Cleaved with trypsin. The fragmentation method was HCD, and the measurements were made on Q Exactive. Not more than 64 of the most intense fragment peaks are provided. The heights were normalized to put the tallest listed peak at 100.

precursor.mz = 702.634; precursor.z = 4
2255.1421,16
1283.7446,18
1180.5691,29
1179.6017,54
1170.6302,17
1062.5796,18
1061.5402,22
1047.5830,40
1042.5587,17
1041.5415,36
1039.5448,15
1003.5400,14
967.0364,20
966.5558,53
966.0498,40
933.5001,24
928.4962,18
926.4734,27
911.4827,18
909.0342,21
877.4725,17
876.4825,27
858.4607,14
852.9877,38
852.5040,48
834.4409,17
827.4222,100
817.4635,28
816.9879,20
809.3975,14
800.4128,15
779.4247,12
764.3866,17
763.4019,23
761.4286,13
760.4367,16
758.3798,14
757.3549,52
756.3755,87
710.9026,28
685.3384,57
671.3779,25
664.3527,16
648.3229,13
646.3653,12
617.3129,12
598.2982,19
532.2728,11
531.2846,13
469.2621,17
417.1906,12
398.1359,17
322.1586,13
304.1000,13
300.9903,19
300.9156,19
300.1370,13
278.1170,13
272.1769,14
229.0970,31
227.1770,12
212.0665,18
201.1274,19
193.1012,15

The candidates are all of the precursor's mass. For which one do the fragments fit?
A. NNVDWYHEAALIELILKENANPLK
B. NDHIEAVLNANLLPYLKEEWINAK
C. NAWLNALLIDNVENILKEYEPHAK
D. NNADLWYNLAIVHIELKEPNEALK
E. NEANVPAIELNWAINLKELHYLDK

The answer is D. In terms of matched b and y ions, the counts are 1 for A, 0 for B, 0 for C, 12 for D and 0 for E.

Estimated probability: 0.99
Annotation: 966.5558 is y17++ iso1, 852.5040 is y15++, 1047.5830 is y18++, 966.0498 is y17++, 229.0970 is b2, 710.9026 is y12++, 671.3779 is y6, 909.0342 is y16++, 816.9879 is y14++, 212.0665 is b2-NH3, 1283.7446 is y11, 928.4962 is y8, 911.4827 is y8-NH3, 1170.6302 is y10, 398.1359 is b4-NH3, 760.4367 is y13++, 800.4128 is y7, 300.1370 is b3